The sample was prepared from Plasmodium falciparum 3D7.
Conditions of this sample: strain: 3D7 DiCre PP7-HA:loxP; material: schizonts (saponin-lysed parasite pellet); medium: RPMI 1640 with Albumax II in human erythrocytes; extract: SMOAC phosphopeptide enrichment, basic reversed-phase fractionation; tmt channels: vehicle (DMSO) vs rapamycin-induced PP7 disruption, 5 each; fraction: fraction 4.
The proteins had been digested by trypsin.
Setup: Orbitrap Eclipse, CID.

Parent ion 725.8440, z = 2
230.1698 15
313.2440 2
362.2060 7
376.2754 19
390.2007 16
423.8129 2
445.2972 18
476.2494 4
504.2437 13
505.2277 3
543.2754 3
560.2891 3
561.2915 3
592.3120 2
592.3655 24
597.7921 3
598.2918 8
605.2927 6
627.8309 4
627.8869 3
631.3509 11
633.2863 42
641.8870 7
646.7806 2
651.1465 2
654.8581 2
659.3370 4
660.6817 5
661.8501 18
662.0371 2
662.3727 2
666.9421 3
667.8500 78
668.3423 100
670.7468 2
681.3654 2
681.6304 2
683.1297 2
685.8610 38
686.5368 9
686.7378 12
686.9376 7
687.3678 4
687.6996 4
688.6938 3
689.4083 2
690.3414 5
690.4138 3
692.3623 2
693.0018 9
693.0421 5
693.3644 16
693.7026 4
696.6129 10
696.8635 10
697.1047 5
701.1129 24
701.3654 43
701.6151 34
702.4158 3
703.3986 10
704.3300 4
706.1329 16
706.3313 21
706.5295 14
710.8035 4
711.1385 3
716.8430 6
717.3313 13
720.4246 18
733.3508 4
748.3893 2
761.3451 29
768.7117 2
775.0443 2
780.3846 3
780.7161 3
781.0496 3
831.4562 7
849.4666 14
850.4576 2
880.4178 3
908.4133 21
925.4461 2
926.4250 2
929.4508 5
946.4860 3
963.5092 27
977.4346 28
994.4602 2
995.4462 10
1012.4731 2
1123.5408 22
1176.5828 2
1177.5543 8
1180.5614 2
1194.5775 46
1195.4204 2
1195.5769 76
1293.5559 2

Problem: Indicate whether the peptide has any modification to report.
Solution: Yes, list a TMT 6/10/11-plex tag on the N-terminus, carbamidomethylation on C1, phosphorylation on S6 and a TMT 6/10/11-plex tag on K7.

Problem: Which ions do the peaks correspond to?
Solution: 376.2754 y1, 543.2754 y2, 690.3414 y3, 390.2007 b1, 504.2437 b2, 633.2863 b3, 761.3451 b4, 908.4133 b5, 445.2972 y2-H3PO4, 592.3655 y3-H3PO4, 720.4246 y4-H3PO4, 849.4666 y5-H3PO4, 963.5092 y6-H3PO4, 977.4346 b6-H3PO4, 362.2060 a1, 476.2494 a2, 605.2927 a3, 733.3508 a4, 880.4178 a5, 716.8430 prec-H2O 2+, 717.3313 prec-NH3 2+, 230.1698 cleaved tag

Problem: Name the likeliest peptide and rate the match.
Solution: [TMT6plex]-C[Carbamidomethyl]NEQFS[Phospho]K[TMT6plex] (0.99)

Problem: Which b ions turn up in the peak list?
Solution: b1, b2, b3, b4 and b5.

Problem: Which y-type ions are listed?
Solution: y1, y2 and y3.

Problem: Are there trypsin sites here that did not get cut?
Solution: No missed sites.

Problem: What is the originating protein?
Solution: Guanylate cyclase alpha (GCalpha, Q8IHY1), residues 2384 to 2390.